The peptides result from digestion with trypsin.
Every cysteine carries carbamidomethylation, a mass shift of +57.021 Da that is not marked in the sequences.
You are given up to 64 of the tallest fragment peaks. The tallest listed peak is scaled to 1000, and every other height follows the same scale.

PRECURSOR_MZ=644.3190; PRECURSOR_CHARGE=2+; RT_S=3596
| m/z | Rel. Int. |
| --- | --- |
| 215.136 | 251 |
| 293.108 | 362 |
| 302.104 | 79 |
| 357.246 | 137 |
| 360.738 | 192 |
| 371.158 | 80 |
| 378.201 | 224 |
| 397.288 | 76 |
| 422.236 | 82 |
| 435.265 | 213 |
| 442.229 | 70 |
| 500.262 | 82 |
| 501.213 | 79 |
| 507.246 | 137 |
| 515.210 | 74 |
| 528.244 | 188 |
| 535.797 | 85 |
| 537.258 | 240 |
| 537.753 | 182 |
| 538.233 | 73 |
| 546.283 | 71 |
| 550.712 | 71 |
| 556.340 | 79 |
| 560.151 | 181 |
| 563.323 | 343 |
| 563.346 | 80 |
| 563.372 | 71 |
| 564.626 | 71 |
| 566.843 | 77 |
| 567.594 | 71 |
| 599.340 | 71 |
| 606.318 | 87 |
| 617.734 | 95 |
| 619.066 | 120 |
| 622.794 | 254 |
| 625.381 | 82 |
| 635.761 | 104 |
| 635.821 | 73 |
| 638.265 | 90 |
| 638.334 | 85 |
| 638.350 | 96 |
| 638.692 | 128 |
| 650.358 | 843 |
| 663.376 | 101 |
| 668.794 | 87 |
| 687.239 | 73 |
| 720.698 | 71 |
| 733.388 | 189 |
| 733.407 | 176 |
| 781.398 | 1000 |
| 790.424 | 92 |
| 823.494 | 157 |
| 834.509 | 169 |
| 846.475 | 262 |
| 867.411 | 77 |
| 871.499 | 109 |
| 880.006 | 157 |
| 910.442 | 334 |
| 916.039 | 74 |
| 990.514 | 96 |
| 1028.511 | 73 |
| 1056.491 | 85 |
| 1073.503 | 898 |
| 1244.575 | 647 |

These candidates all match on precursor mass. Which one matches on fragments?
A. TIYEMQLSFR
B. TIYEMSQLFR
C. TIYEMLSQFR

Option B: TIYEMSQLFR. Matches (b and y ions) = 8 for A, 10 for B and 8 for C.

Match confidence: high, 99%
Peak annotations: [(215.136, "b2"), (378.201, "b3"), (435.265, "y3"), (507.246, "b4"), (528.244, "y8-H2O²⁺"), (537.258, "y8²⁺"), (563.323, "y4"), (635.821, "prec-NH3²⁺"), (650.358, "y5"), (781.398, "y6"), (910.442, "y7"), (1056.491, "y8-NH3"), (1073.503, "y8")]